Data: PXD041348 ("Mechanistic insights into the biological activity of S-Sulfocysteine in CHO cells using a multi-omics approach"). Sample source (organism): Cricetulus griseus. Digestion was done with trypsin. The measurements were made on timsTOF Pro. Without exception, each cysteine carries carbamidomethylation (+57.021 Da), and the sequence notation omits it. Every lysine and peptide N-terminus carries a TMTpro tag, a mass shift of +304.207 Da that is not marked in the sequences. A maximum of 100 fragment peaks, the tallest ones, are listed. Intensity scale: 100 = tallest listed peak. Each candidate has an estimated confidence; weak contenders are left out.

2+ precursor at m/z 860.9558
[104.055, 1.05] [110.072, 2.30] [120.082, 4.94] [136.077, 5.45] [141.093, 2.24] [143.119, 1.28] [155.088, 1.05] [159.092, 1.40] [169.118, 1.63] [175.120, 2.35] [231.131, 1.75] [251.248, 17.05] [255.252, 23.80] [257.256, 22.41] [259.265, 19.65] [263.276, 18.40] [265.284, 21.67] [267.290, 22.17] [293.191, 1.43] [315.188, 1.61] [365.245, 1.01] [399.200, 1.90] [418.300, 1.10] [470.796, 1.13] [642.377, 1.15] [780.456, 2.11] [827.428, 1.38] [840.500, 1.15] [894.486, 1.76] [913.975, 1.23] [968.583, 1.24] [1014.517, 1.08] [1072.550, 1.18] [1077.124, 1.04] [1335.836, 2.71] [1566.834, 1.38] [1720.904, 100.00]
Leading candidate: IYMDTLNIFMR
P(correct): 90%
Modifications: only the fixed ones; Molecular formula: C72[13C]7H126N16[15N]2O20S2; Theoretical neutral mass: 1719.9013 Da; Precursor mass error: -2.5 ppm; Protein: Growth hormone-inducible transmembrane protein (Ghitm, G3HLR4); Measured neutral mass: 1719.897 Da; Order not fixed by the main ion series: Y2-D4, T5-M10
Matched peaks:
1720.904 → precursor
136.077 → immonium Y
120.082 → immonium F
175.120 → y1
894.486 → y7
827.428 → b4
418.300 → b1
104.055 → immonium M